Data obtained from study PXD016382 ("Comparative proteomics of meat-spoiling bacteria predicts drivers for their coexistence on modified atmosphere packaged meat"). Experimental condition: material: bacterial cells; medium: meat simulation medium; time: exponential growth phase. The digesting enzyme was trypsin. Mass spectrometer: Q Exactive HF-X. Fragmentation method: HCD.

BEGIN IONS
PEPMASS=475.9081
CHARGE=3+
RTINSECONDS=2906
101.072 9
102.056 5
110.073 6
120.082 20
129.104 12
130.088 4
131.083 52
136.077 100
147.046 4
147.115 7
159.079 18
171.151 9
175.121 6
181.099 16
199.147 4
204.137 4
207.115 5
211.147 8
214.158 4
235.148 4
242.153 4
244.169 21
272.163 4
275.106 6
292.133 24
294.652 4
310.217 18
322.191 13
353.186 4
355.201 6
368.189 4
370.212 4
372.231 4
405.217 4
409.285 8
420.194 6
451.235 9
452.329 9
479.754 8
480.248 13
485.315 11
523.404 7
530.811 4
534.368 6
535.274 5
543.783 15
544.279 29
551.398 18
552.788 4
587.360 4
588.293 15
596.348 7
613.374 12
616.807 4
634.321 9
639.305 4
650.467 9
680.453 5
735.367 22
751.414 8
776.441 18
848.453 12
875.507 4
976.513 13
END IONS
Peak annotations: 175.12 (y1); 322.19 (y2); 451.24 (y3); 588.29 (y4); 294.65 (y4²⁺); 735.37 (y5); 368.19 (y5²⁺); 848.45 (y6); 976.51 (y7); 552.79 (y8²⁺); 634.32 (y9²⁺); 159.08 (b2); 479.75 (y7-H2O²⁺); 480.25 (y7-NH3²⁺); 543.78 (y8-H2O²⁺); 544.28 (y8-NH3²⁺); 131.08 (a2); 214.16 (int QI-CO); 242.15 (int QI); 292.13 (int YQ); 370.21 (int QQI); 420.19 (int YQQ); 101.07 (imm. Q); 102.06 (imm. E); 110.07 (imm. H); 120.08 (imm. F); 136.08 (imm. Y)
Suggested sequence: SAYQQIFHEFR 0.99
PTMs: none
Theoretical neutral mass: 1424.6837 Da
Mass error: +13.1 ppm
Bond coverage: 9 of 10
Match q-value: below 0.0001
Observed mass: 1424.702 Da
Order not fixed by the main ion series: S1-A2
Apparently also in the isolation window: KLPLVVYQIQPK/3 at m/z 475.97, with 147.12 (y1); 244.17 (y2); 372.23 (y3); 452.33 (b4); 485.32 (y4); 551.40 (b5); 613.37 (y5); 650.47 (b6); 776.44 (y6); 875.51 (y7)